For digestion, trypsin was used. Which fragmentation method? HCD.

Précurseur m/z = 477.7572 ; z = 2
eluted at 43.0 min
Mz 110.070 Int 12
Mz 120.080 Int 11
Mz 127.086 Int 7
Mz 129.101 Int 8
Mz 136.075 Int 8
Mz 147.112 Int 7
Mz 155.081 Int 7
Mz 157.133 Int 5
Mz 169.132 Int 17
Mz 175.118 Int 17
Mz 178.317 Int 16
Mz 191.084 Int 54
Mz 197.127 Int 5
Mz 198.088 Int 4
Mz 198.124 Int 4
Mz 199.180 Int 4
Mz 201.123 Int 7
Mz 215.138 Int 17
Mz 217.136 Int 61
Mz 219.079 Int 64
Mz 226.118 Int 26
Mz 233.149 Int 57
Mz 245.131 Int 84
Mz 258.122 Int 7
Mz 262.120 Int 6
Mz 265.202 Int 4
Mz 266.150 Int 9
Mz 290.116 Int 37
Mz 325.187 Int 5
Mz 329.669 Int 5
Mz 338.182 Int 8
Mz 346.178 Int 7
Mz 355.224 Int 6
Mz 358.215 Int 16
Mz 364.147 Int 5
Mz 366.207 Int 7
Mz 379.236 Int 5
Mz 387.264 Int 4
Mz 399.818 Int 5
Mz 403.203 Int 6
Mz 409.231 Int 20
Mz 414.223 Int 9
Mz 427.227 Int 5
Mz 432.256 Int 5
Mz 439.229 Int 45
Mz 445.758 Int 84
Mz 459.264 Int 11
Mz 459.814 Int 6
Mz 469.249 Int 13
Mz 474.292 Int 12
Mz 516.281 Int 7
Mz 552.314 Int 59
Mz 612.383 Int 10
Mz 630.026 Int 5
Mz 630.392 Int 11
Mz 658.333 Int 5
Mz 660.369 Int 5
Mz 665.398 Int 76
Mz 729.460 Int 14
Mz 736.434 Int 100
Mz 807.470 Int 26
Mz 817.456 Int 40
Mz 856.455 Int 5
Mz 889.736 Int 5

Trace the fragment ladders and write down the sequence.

Given a precursor m/z of 477.7572 and a charge of 2+, the neutral mass equals 953.500 Da.

With water plus a proton (19.018) as the starting point, the y ladder from the C-terminus reads:
y1 175.118: +156.100 = R
y2 338.182: +163.064 = Y
y3 439.229: +101.047 = T
y4 552.314: +113.085 = L/I
y5 665.398: +113.084 = L/I
y6 736.434: +71.036 = A
y7 807.470: +71.036 = A
Step from the final y ion to the whole peptide (MH+): 147.04 = M(+15.99)

From a start of one proton (1.007), the b ions read from the N-terminal end:
b2 219.079: +218.072 = possibly A + M(+15.99), or M + S
b3 290.116: +71.037 = A
b4 403.203: +113.087 = L/I
b5 516.281: +113.078 = L/I
From the final b ion to the full peptide (MH+, water subtracted): 420.22 = an open gap

Spectrum assigned to M[+15.9949]AALLTYR (calc. 953.500 Da). The masses do not tell L from I, so that choice is not read from the ladders.

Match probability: 0.99
Annotated peaks: 736.434 = y6 | 445.758 = precursor-CH4SO++ | 665.398 = y5 | 219.079 = b2 | 552.314 = y4 | 191.084 = a2 | 439.229 = y3 | 290.116 = b3 | 807.470 = y7 | 226.118 = b3-CH4SO | 215.138 = int(LT) | 175.118 = y1 | 469.249 = precursor-NH3++ | 136.075 = immonium Y | 338.182 = y2 | 516.281 = b5 | 155.081 = b2-CH4SO | 262.120 = a3 | 403.203 = b4 | 197.127 = int(LT-H2O)